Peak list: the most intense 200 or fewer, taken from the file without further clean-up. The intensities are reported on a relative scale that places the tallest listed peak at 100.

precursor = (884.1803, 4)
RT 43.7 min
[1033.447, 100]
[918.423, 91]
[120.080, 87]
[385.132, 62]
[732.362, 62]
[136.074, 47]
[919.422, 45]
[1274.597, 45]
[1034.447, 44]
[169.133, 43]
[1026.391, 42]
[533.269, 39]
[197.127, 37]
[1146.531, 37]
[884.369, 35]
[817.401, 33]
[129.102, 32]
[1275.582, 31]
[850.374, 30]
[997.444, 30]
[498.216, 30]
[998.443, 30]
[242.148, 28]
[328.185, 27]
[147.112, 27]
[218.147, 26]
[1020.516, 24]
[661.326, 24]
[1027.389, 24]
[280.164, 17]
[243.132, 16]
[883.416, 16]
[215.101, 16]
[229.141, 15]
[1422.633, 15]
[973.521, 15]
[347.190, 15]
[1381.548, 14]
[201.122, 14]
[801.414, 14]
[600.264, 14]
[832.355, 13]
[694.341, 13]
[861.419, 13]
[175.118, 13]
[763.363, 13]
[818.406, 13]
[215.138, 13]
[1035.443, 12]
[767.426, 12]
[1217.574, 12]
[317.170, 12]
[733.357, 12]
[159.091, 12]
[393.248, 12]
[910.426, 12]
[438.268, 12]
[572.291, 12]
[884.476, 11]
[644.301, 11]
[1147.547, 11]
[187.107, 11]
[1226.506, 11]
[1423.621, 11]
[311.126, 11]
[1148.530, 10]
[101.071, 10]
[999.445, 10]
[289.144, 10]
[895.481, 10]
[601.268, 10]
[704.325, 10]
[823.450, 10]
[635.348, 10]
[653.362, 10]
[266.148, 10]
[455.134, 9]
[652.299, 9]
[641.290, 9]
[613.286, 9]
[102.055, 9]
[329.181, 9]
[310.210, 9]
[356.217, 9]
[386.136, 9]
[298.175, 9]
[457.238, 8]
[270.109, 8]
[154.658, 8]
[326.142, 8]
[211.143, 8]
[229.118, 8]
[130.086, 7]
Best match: ELLSEYDFPGDDLPVIQGSALGALN[Deamidated]GEAQWEAK (confidence 0.99)
Modified residues: deamidation on N25
Explained intensity: 66%
Bond coverage: 19 of 32
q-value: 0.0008
Labelled peaks: 101.07 (imm. Q), 102.06 (a1), 120.08 (imm. F), 129.10 (y1-H2O), 130.09 (y1-NH3), 136.07 (imm. Y), 147.11 (y1), 159.09 (imm. W), 169.13 (int(PV-CO)), 197.13 (int(PV)), 201.12 (y2-NH3), 211.14 (int(LP)), 215.14 (a2), 218.15 (y2), 229.12 (int(DL)), 242.15 (int(IQ)), 243.13 (b2), 270.11 (int(PGD)), 310.21 (int(LPV)), 329.18 (y3-H2O), 347.19 (y3), 356.22 (b3), 385.13 (int(PGDD)), 386.14 (int(PGDD) isotope), 438.27 (int(PVIQ)), 498.22 (int(PGDDL)), 533.27 (y4), 572.29 (b5), 644.30 (y5-NH3), 661.33 (y5), 694.34 (y13++), 732.36 (y6), 832.36 (b7-H2O), 850.37 (b7), 918.42 (y8), 919.42 (y8 isotope), 997.44 (b8), 998.44 (b8 isotope), 999.45 (b8 2nd isotope), 1020.52 (y20++), 1033.45 (y9), 1034.45 (y9 isotope), 1035.44 (y9 2nd isotope), 1146.53 (y10), 1217.57 (y11), 1274.60 (y12), 1381.55 (b12)

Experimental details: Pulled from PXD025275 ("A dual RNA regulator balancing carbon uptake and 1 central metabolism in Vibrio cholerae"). Species sampled: Vibrio cholerae O1 biovar El Tor str. N16961. Sample details: material: cell lysate immunoprecipitate; genotype: wild type with empty vector control; treatment: anti-FLAG pull-down; medium: LB; time: mid-log phase. The protease used was trypsin. The peptide ions were fragmented by HCD; the mass spectrometer was Q Exactive Plus.